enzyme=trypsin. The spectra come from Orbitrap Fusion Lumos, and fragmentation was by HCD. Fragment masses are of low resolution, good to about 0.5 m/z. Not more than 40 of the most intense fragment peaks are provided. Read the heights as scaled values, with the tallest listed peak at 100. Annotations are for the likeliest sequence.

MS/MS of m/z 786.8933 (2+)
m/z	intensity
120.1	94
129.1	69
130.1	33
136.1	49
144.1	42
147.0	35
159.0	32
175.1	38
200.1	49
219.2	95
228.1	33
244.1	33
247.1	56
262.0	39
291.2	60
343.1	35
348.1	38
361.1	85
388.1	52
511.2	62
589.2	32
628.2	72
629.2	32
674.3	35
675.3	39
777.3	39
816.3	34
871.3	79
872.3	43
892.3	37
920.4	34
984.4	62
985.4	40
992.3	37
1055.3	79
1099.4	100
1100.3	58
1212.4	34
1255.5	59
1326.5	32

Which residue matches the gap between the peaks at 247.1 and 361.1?
For a gap of 114.0, the match is asparagine (N), with residue mass 114.0.

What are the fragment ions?
  147.0 y1
  348.1 y3
  511.2 y4
  871.3 y7
  984.4 y8
  1099.4 y9
  1212.4 y10
  1326.5 y11
  247.1 b2
  361.1 b3
  589.2 b5
  129.1 y1-H2O
  343.1 b3-H2O
  219.2 a2
  120.1 imm F
  136.1 imm Y
  872.3 y7 13C
  985.4 y8 13C
  1100.3 y9 13C

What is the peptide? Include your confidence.
VFNLDLSC[Carbamidomethyl]IYSNK, probability 99%